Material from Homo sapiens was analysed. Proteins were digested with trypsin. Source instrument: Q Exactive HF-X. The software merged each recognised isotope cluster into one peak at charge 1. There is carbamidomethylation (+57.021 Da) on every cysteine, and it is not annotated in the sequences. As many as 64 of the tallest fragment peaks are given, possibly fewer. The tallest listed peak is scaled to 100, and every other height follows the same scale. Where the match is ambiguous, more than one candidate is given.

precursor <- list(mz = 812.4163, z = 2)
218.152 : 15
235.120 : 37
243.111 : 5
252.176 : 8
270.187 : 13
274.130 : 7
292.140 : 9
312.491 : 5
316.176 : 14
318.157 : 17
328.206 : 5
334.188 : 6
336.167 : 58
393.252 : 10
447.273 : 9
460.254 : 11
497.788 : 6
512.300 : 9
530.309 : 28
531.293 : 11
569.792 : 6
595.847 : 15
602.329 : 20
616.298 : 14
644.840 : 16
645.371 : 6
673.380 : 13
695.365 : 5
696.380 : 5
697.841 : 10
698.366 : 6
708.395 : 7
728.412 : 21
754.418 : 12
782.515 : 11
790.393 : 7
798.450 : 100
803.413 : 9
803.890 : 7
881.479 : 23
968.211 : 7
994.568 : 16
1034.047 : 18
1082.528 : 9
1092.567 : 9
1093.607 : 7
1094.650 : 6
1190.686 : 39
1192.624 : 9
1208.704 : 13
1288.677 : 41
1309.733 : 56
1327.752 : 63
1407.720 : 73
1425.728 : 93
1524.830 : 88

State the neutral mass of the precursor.
That works out to 1622.818 Da: (m/z − 1.00728) × 2.

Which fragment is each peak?
y2 +AK (218.152), y4 +NQ (460.254), y5 +A (531.293), y6 +A (602.329), y8 +PV (798.450), y12 (1288.677), y12++ (644.840), y13 +H (1425.728), b3 +TPH (336.167), b6 +PVL (645.371), y9-H3PO4 (881.479), y10-H3PO4 (994.568), y10-H3PO4++ (497.788), y12-H3PO4 (1190.686), y12-H3PO4++ (595.847), y13-H3PO4 (1327.752), y13-H2O (1407.720), b3-H2O (318.157), b7-H3PO4 (728.412), prec-H2O++ (803.413), int PH (235.120), int NQ (243.111), int HPV (334.188), int HPVL (447.273)

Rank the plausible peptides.
  TPHPVLT[Phospho]PVAANQAK: almost certain, 99%

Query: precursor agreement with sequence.
Compared with the calculated m/z (812.4164), the error amounts to -0.1 ppm.